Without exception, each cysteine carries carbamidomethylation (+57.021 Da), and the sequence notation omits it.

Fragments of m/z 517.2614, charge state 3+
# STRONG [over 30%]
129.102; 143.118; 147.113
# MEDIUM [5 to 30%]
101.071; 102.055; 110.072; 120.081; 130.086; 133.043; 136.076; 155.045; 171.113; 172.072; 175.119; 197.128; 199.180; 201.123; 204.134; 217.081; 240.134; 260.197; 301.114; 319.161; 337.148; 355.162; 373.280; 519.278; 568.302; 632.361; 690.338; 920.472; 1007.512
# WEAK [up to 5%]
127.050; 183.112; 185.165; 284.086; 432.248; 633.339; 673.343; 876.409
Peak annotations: y1 147.113, y2 260.197, y3 373.280, y7 920.472, y8 1007.512, y9++ 568.302, y11++ 690.338, b2 171.113, y1-H2O 129.102, y1-NH3 130.086, a2 143.118, E immonium 102.055, C(cam) immonium 133.043
Peptide: AVN[+0.9840]EKSCNCLLLK (0.99)
Molecular formula: C64H112N18O22S2
Calculated monoisotopic mass: 1548.7640 Da
Protein: Alpha-enolase (ENO1, P06733)
Residues: 331-343
Organism: Homo sapiens

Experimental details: organism=Homo sapiens. Sample conditions: material: peripheral blood mononuclear cells; treatment: inflammatory stimulation; extract: cytoplasmic protein fraction; method: Q Exactive, shotgun LC-MS/MS. Cleavage enzyme: trypsin. The fragments were produced by HCD.